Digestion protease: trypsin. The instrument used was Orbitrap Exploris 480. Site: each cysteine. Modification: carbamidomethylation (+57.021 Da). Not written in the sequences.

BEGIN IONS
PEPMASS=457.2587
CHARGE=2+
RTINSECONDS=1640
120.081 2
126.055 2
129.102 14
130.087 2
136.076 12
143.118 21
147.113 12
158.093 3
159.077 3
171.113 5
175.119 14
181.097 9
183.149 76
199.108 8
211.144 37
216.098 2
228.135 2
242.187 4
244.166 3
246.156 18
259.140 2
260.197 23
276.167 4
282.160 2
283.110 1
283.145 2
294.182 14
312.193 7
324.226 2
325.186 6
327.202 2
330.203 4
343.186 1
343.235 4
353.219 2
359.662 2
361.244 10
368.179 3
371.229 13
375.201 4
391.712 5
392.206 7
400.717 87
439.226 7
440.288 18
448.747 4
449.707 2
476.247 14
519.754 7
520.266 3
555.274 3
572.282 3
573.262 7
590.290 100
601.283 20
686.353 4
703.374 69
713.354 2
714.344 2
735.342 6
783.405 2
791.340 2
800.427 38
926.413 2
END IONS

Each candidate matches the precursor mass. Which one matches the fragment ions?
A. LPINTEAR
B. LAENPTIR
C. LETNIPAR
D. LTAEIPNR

Option A.

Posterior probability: 99%
Matched peaks: 175.119: y1, 246.156: y2, 375.201: y3, 476.247: y4, 590.290: y5, 703.374: y6, 800.427: y7, 400.717: y7²⁺, 211.144: b2, 324.226: b3, 158.093: y1-NH3, 572.282: y5-H2O, 573.262: y5-NH3, 686.353: y6-NH3, 343.186: y6-H2O²⁺, 783.405: y7-NH3, 391.712: y7-H2O²⁺, 392.206: y7-NH3²⁺, 183.149: a2, 448.747: precursor-NH3²⁺, 216.098: internal NT, 228.135: internal IN, 325.186: internal PIN, 555.274: internal PINTE